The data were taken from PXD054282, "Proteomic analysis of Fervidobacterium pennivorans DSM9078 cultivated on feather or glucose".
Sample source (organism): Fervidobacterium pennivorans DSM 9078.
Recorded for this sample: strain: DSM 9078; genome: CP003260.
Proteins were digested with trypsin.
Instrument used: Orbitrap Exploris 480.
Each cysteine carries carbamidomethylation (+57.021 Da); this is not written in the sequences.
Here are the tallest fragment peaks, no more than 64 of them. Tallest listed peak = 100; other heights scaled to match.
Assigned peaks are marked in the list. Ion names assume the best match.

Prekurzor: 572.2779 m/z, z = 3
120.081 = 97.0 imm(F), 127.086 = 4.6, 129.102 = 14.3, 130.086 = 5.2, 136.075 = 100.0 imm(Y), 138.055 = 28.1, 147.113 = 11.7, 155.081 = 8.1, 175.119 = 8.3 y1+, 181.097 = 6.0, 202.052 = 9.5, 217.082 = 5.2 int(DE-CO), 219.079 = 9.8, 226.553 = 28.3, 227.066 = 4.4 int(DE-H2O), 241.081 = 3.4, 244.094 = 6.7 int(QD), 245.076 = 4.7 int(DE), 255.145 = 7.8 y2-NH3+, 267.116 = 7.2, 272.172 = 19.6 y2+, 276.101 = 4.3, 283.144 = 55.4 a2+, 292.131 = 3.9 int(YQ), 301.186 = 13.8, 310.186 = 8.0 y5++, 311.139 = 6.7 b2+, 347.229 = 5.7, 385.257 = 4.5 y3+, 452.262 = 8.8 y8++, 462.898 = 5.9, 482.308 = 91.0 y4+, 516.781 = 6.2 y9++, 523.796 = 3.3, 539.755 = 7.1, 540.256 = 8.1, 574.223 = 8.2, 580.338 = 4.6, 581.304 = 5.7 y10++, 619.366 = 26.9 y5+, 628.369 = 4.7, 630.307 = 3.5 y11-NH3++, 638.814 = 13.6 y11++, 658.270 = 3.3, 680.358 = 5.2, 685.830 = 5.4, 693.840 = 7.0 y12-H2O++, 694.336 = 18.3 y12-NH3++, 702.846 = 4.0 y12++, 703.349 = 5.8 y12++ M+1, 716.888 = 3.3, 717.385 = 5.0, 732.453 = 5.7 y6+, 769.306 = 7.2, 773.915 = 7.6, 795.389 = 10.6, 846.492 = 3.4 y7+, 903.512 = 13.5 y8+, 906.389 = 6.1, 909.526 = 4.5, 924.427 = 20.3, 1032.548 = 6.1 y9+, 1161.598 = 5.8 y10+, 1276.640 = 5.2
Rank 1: FYQDEEGNLHPLPR - 99%
Modifications: none; Molecular formula: C77H111N21O24; Monoisotopic mass: 1713.8111 Da; Precursor error: +0.5 ppm; Share of listed intensity explained: 66%; Backbone bonds with an ion: 12 of 13; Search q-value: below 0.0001; Protein match: Alanine--tRNA ligase (alaS, H9U9P0); Residues: 208-221; Protein's organism: Fervidobacterium pennivorans; Cleavage: one end was not made by the enzyme